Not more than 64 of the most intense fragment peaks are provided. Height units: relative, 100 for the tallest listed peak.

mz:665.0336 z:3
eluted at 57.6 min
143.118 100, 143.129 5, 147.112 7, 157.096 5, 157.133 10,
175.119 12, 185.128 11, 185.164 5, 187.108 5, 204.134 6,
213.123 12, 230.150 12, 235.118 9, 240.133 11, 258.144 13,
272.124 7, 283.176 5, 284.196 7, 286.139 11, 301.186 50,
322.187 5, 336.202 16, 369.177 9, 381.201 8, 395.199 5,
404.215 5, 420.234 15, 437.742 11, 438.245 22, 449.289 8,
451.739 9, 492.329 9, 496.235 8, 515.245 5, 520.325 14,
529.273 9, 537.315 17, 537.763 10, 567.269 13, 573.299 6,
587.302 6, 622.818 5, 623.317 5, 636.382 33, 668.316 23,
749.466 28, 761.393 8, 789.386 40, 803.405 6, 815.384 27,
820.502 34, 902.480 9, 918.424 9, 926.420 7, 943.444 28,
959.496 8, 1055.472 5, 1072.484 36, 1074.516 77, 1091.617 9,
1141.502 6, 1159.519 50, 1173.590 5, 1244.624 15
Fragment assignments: 147.11 (y1 +K) | 204.13 (y2 +G) | 301.19 (y3 +P) | 438.25 (y4 +H) | 537.32 (y5 +V) | 636.38 (y6 +V) | 749.47 (y7 +I) | 820.50 (y8 +A) | 1091.62 (y11 +GDV) | 157.10 (b2 +GV) | 272.12 (b3 +D) | 529.27 (b5 +RT) | 789.39 (b7 +PY) | 395.20 (b7^2+) | 902.48 (b8 +L) | 451.74 (b8^2+) | 959.50 (b9 +G) | 1074.52 (b10 +D) | 537.76 (b10^2+) | 1173.59 (b11 +V) | 587.30 (b11^2+) | 1244.62 (b12 +A) | 622.82 (b12^2+) | 187.11 (y2-NH3) | 283.18 (y3-H2O) | 420.23 (y4-H2O) | 761.39 (a7) | 157.13 (internal AI-CO) | 185.13 (internal AI) | 235.12 (internal HP) | 284.20 (internal VAI) | 286.14 (internal LGD) | 336.20 (internal VVH) | 449.29 (internal IVVH) | 623.32 (b12^2+ isotope)
ID: GVDRTPYLGDVAIVVHPGK
How sure: 99%
Chemical formula: C90H145N25O26
Share of listed intensity explained: 53%
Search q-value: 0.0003
Protein's organism: Mus musculus
Precursor neutral mass: 1992.079 Da
Order not fixed by the main ion series: G1-V2, R4-T5, P6-Y7

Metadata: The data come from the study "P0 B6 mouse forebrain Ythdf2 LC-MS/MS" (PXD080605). Biological source: Mus musculus. Forebrain lysate co-immunoprecipitated with Ythdf2 antibody or IgG on Protein A/G Dynabeads; SDS-PAGE, in-gel reduction, alkylation and trypsin/Lys-C digestion; C18 cleanup; nanoLC (PepMap C18, 50 cm) on a Q Exactive Plus. Recorded for this sample: strain: C57BL/6; material: forebrain; time: postnatal day 0; genotype: wild type; treatment: Ythdf2 antibody pull-down; extract: co-immunoprecipitation, in-gel digest. Cleavage enzyme: trypsin. MS/MS on Q Exactive Plus, fragmentation by HCD.